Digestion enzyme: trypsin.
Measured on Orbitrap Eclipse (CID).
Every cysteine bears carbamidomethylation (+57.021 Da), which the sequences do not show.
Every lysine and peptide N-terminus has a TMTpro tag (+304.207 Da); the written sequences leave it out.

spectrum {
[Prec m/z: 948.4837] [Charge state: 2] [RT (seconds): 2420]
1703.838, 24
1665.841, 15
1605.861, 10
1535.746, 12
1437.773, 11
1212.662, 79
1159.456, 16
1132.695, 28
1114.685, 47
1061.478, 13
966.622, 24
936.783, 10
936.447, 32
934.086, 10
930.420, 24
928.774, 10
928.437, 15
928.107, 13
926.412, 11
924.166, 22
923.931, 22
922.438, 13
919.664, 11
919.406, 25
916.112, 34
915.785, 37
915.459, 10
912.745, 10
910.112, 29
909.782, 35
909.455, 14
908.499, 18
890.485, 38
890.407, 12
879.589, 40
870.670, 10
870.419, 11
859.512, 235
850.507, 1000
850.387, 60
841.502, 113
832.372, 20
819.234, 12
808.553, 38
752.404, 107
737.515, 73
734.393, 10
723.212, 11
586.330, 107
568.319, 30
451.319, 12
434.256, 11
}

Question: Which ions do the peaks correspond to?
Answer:
y5	586.330
y7 +PS[Phospho]	850.387
y10 +AAS[Phospho]	1159.456
b1 +K	737.515
b2 +A	808.553
b3 +A	879.589
b8	1535.746
y5-H2O	568.319
y7-H3PO4	752.404
y7-H2O	832.372
y8-H3PO4	919.406
y10-H3PO4	1061.478
b6-H3PO4	1212.662
b8-H3PO4	1437.773
b10-H2O	1703.838

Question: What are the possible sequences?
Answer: KAAS[Phospho]PS[Phospho]PQSVR
Estimated confidence: 0.99

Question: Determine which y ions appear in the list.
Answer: y5, y7 and y10.

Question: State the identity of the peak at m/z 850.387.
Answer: m/z 850.387, ion y7, the last 7 residues (PSPQSVR), charge 1+.

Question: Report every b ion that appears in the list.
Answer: b1, b2, b3 and b8.